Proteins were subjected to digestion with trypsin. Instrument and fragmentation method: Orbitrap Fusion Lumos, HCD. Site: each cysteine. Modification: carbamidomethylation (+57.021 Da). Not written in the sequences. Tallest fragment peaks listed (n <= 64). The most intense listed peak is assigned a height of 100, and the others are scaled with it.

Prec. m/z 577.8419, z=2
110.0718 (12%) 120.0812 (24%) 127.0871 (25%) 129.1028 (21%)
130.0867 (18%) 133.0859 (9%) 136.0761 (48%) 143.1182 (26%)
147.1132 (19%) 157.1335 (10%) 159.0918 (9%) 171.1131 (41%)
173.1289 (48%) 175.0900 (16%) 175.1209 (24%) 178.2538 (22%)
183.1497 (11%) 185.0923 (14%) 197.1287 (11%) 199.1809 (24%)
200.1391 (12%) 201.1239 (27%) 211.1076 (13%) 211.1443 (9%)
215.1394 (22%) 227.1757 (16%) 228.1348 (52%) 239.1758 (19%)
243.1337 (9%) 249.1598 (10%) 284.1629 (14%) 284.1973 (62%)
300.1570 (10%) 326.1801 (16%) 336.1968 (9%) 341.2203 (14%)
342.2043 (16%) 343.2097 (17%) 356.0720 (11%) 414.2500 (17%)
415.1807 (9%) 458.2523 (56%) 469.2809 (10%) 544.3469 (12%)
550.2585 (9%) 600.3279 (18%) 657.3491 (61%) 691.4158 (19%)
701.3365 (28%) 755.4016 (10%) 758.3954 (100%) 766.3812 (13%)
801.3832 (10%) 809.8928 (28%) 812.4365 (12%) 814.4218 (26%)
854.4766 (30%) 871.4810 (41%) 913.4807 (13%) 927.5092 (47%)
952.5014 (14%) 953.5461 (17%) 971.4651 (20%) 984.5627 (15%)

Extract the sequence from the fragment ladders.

Precursor record: m/z 577.8419 | charge 2+ | neutral mass 1153.669 Da.

Reading the y ions from the C-terminus, with water plus a proton (19.018) as the start:
y1 175.1209: +156.1031 = R
y3 343.2097: +168.0888 = a gap, perhaps A + P
y4 414.2500: +71.0403 = A
y5 600.3279: +186.0779 = W
y6 657.3491: +57.0212 = G
y7 758.3954: +101.0463 = T
y8 871.4810: +113.0856 = L/I
y9 984.5627: +113.0817 = L/I
Gap from the last y ion to MH+: 170.11 = a gap, perhaps A + V, or G + L/I

Here is the b series, read from the N-terminus and starting from a proton (1.007):
b2 171.1131: +170.1058 = a gap, perhaps A + V, or G + L/I
b3 284.1973: +113.0842 = L/I

Combined: [170.1058 Da]LLTGWA[168.0888 Da]R. These steps give only the mass of each gap. L stands for leucine or isoleucine, which have the same mass.

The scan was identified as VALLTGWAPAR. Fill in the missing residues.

- VA: calculated 170.106, observed 170.1058
- PA: calculated 168.090, observed 168.0888
The whole peptide comes to 1153.661 Da, against 1153.669 measured.

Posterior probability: 0.90
Fragment matches: 758.3954 -> y7; 284.1973 -> b3; 657.3491 -> y6; 871.4810 -> y8; 171.1131 -> b2; 143.1182 -> a2; 175.1209 -> y1; 600.3279 -> y5; 343.2097 -> y3; 414.2500 -> y4; 326.1801 -> y3-NH3; 984.5627 -> y9; 159.0918 -> imm. W